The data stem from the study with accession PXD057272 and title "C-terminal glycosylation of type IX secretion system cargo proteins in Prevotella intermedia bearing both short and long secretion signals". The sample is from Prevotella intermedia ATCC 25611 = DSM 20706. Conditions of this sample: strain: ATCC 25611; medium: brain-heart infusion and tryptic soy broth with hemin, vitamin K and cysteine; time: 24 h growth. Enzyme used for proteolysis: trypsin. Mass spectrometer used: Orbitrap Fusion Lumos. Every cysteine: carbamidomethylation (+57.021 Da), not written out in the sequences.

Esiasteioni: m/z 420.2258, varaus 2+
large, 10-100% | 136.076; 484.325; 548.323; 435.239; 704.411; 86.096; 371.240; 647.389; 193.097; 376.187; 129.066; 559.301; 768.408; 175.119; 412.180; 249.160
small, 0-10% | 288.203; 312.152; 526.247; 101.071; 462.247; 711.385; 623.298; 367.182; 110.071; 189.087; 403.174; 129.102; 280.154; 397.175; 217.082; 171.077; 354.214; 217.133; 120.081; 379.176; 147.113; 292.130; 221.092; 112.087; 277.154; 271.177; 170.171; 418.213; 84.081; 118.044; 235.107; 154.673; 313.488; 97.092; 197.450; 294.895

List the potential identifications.
AGYLM(ox)LR
Match confidence: very high, 99%

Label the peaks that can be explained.
175.119 -> y1, 288.203 -> y2, 435.239 -> y3, 548.323 -> y4, 711.385 -> y5, 768.408 -> y6, 129.066 -> b2, 292.130 -> b3, 271.177 -> y2-NH3, 371.240 -> y3-CH4SO, 418.213 -> y3-NH3, 484.325 -> y4-CH4SO, 647.389 -> y5-CH4SO, 704.411 -> y6-CH4SO, 101.071 -> a2, 193.097 -> int GY-CO, 221.092 -> int GY, 249.160 -> int YL-CO, 277.154 -> int YL, 86.096 -> L/I immonium, 112.087 -> R-NH3 immonium, 136.076 -> Y immonium